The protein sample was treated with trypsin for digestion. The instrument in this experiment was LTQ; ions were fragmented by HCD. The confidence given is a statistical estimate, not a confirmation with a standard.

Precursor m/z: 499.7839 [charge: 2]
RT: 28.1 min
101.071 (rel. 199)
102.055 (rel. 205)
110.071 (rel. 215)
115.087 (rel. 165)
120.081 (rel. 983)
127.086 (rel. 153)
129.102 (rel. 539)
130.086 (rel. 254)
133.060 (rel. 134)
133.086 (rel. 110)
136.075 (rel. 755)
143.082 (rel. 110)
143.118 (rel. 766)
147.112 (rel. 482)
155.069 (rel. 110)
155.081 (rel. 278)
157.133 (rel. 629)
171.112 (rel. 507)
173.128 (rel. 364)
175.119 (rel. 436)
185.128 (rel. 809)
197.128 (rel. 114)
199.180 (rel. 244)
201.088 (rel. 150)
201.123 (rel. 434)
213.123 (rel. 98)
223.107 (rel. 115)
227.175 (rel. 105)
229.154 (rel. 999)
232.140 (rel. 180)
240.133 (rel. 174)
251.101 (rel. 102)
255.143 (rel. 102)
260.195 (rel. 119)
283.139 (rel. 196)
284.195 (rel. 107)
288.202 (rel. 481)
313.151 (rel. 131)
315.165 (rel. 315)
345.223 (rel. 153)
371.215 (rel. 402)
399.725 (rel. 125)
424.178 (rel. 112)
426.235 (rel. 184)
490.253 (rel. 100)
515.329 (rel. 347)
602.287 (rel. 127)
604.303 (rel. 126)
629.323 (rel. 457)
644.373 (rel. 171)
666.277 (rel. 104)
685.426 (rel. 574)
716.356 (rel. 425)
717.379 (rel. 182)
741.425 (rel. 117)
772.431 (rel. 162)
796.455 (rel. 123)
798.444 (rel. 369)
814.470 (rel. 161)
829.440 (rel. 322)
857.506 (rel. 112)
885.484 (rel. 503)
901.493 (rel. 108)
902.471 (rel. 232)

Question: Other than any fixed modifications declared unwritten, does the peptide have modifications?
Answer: Nope.

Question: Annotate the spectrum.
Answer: {"175.119": "y1 +R", "232.140": "y2 +G", "345.223": "y3 +I", "515.329": "y5 +GL", "644.373": "y6 +E", "741.425": "y7 +P", "371.215": "y7(2+)", "798.444": "y8 +G", "399.725": "y8(2+)", "885.484": "y9 +S", "201.123": "b2 +IS", "240.133": "b3-H2O", "173.128": "a2", "284.195": "internal GLI", "102.055": "imm(E)"}

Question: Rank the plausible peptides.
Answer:
1. ISGPEGLIGR | 99%

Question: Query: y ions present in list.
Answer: y1, y2, y3, y5, y6, y7, y8 and y9.

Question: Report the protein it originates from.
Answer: Proline-tRNA ligase (DUF1680) (At5g12950, Q9LXU4), residues 715 to 724 (not unique: other genes encoding it, 2).